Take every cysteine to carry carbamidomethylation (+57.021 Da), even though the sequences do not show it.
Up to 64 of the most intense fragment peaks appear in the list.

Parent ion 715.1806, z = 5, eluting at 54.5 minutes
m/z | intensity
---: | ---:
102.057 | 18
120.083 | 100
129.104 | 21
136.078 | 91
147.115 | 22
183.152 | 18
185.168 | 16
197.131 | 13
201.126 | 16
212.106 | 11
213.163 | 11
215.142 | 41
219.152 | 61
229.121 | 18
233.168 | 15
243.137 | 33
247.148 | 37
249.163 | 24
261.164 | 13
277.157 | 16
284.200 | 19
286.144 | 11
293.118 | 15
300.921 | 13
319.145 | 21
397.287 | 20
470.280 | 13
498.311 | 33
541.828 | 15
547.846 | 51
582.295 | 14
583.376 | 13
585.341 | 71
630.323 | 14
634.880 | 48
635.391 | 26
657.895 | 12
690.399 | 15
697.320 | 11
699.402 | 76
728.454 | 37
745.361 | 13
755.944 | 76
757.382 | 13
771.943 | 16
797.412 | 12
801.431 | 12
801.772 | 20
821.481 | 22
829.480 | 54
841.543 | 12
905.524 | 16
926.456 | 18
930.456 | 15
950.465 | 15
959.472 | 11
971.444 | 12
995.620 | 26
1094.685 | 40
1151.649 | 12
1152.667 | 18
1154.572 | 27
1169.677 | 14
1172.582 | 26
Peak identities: 102.06 = imm E; 120.08 = imm F; 136.08 = imm Y; 219.15 = a2; 247.15 = b2; 286.14 = DLG internal; 547.85 = y10^2+; 657.90 = y12^2+; 728.45 = y6; 771.94 = y14^2+; 821.48 = y15^2+; 841.54 = y7; 905.52 = y17-H2O^2+; 1094.69 = y10
Putative IDs: {"VFSSSPAHFGAEPNTNTSVVDLGYPGVLPTLNKR": "weak, 60%", "something else": "weak, 40%"}
Precursor neutral mass: 3570.867 Da

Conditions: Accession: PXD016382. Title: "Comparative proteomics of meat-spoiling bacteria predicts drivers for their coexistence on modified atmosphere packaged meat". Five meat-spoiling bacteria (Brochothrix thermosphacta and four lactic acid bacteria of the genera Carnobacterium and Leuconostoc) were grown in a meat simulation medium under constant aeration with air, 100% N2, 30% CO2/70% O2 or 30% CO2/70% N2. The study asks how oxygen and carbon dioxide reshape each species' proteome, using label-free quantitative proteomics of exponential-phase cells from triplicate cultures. The sample: material: bacterial cells; medium: meat simulation medium; time: exponential growth phase. The protease used was trypsin. The peptide ions were fragmented by HCD; the mass spectrometer was Q Exactive HF-X.